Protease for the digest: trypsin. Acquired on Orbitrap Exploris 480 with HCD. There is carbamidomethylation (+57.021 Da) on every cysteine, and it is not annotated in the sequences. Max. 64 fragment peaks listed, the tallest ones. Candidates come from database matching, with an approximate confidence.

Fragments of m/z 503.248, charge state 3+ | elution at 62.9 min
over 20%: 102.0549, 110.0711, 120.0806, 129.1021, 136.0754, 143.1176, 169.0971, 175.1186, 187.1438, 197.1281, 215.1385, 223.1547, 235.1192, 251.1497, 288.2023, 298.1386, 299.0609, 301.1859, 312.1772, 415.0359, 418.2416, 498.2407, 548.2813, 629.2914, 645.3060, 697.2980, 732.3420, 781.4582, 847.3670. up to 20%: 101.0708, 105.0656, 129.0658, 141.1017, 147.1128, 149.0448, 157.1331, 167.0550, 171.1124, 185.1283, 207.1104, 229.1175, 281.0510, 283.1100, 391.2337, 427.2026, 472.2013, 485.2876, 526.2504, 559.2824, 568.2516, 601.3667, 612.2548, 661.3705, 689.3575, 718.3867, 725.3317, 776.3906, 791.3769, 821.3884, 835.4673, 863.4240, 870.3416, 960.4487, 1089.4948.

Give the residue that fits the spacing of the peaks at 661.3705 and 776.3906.
The gap is 115.0201, which matches aspartate (D), residue mass 115.0269.

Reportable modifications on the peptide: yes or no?
None to report.

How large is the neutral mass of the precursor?
1506.722 Da, which is the difference m/z − 1.00728 multiplied by 3.

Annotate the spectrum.
175.1186 [y1]; 312.1772 [y2]; 427.2026 [y3]; 498.2407 [y4]; 645.3060 [y5]; 732.3420 [y6]; 847.3670 [y7]; 960.4487 [y8]; 1089.4948 [y9]; 629.2914 [y11 2+]; 251.1497 [b2]; 548.2813 [b5]; 661.3705 [b6]; 776.3906 [b7]; 863.4240 [b8]; 223.1547 [a2]; 141.1017 [int PA-CO]; 169.0971 [int PA]; 229.1175 [int ID]; 298.1386 [int PAE]; 526.2504 [int PAEID]; 102.0549 [immonium E]; 110.0711 [immonium H]; 120.0806 [immonium F]

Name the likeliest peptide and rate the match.
HLPAEIDSFADHR
Confidence in the match: very high, 99%

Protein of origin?
3-phosphoshikimate 1-carboxyvinyltransferase (aroA, Q1MKR2, Rhizobium johnstonii), residues 363 to 375 (shared; other genes: 1).

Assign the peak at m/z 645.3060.
m/z 645.3060: y5, the last 5 residues (FADHR), charge 1+.

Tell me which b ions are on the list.
b2, b5, b6, b7 and b8.